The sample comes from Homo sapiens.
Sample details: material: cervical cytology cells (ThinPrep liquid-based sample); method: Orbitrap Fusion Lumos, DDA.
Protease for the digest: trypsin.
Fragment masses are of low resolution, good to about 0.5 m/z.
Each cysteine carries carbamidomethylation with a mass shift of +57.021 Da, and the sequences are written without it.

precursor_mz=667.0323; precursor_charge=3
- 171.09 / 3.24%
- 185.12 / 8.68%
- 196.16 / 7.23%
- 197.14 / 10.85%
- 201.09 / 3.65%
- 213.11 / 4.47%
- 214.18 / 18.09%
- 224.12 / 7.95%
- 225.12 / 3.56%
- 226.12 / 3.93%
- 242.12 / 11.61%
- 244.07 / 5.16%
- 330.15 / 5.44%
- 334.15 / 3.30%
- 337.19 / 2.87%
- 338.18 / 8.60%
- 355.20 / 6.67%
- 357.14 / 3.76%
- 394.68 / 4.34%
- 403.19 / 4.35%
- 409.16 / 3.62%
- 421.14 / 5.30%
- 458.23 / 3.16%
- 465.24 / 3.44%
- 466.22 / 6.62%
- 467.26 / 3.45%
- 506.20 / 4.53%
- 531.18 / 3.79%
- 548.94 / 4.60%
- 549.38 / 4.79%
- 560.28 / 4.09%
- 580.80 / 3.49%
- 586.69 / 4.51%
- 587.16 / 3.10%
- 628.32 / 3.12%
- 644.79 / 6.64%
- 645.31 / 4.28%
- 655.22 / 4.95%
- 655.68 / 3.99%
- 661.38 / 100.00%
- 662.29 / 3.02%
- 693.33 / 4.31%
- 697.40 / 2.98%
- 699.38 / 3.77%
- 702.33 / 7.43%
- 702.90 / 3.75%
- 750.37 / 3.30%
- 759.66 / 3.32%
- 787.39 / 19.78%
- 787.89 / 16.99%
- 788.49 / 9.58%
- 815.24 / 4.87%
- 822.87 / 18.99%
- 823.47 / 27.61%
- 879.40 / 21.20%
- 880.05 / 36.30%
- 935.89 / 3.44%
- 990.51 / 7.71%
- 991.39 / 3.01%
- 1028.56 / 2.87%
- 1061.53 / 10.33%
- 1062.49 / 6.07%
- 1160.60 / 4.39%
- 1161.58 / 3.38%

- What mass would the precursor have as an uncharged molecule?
  Evaluating 3 × (m/z − 1.00728) gives 1998.075 Da.

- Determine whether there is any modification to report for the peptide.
  No modification to report.

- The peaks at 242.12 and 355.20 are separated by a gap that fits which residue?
  Gap: 113.08 | Match: leucine or isoleucine (L/I) | Residue mass: 113.08

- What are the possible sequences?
  QLLAGLDKVASDLDRQEK
Chance of being right: 99%

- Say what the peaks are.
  [(214.18, "a(2)+"), (224.12, "b(2)-H2O+"), (242.12, "b(2)+"), (337.19, "b(3)-H2O+"), (338.18, "b(3)-NH3+ or y(5)++"), (355.20, "b(3)+"), (394.68, "y(6)++"), (465.24, "b(5)-H2O+"), (466.22, "b(5)-NH3+"), (531.18, "y(9)++"), (560.28, "y(4)+"), (644.79, "y(11)++"), (661.38, "p-H2O+++"), (702.33, "y(12)++"), (787.39, "y(14)++"), (822.87, "y(15)++"), (879.40, "y(16)++"), (990.51, "y(8)+"), (991.39, "y(8)+ isotope"), (1061.53, "y(9)+"), (1062.49, "y(9)+ isotope"), (1160.60, "y(10)+"), (1161.58, "y(10)+ isotope")]

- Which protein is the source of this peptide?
  Periplakin (PPL, O60437), residues 506 to 523.

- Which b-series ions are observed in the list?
  b2 and b3.

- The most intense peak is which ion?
  The ion p-H2O+++ gives the peak at m/z 661.38; it corresponds to the whole peptide after loss of water.